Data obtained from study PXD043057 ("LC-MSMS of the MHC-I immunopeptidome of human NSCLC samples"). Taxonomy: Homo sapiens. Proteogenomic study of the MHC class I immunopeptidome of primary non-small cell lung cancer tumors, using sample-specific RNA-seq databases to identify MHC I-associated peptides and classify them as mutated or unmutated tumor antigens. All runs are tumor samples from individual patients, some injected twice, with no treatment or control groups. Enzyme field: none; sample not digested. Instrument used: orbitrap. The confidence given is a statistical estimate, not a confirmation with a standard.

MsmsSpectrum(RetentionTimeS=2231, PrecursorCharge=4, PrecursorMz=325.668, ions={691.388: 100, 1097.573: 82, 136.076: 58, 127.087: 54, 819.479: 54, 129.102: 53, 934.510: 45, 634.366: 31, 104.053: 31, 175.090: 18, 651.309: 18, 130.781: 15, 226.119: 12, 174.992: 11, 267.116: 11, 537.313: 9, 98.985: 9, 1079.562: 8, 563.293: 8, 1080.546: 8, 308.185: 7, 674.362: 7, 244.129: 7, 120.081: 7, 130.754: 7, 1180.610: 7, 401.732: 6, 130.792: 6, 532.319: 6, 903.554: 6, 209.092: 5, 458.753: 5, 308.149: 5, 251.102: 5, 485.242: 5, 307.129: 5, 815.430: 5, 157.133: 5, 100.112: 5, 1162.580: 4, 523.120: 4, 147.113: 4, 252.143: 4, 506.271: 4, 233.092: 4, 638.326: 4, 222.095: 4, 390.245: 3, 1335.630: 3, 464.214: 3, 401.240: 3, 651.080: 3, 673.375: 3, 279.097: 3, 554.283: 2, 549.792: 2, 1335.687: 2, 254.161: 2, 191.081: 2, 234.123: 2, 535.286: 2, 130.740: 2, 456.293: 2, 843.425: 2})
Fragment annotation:
147.113,y1
390.245,y3
130.754,y3^3
537.313,y4
634.366,y5
691.388,y6
819.479,y7
934.510,y8
1097.573,y9
129.102,y1-H2O
673.375,y6-H2O
674.362,y6-NH3
401.240,y7-H2O^2
401.732,y7-NH3^2
458.753,y8-H2O^2
1079.562,y9-H2O
1080.546,y9-NH3
175.090,a2
244.129,internal-DK
251.102,internal-YD-CO
279.097,internal-YD
464.214,internal-YDKG
104.053,imm M
120.081,imm F
136.076,imm Y
Likeliest peptide: AMYDKGPFRSK
How sure: 99%
Alternative assignments: nothing close
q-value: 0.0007